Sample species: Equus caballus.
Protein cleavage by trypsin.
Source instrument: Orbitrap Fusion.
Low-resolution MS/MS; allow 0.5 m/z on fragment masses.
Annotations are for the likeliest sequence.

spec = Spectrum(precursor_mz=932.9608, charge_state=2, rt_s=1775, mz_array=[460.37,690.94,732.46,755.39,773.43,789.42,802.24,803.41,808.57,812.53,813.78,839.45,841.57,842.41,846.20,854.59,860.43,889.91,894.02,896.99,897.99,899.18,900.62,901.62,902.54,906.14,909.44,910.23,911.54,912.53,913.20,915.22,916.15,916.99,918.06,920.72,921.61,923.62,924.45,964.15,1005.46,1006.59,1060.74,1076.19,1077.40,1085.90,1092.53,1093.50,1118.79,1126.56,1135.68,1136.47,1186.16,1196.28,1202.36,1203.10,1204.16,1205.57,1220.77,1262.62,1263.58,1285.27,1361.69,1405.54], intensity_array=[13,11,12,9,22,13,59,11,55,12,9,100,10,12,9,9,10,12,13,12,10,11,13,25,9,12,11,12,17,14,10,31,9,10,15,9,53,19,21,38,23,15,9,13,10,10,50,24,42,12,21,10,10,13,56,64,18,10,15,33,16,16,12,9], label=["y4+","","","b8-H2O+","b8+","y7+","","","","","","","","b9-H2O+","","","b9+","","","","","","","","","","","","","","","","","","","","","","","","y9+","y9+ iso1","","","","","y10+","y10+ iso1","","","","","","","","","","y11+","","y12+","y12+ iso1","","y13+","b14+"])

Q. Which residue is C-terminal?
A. R (arginine).

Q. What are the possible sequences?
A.
1. SSAEEVGLSSETEVALTR (prob. 99%)

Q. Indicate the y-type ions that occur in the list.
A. y4, y7, y9, y10, y11, y12 and y13.

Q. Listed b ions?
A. b8, b9 and b14.

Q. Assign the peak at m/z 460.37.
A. The m/z 460.37 peak is y4+, meaning the last 4 residues (ALTR), charge 1+.

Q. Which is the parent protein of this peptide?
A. Microtubule-associated protein (MAP4, A0A3Q2LJQ0), residues 403 to 420.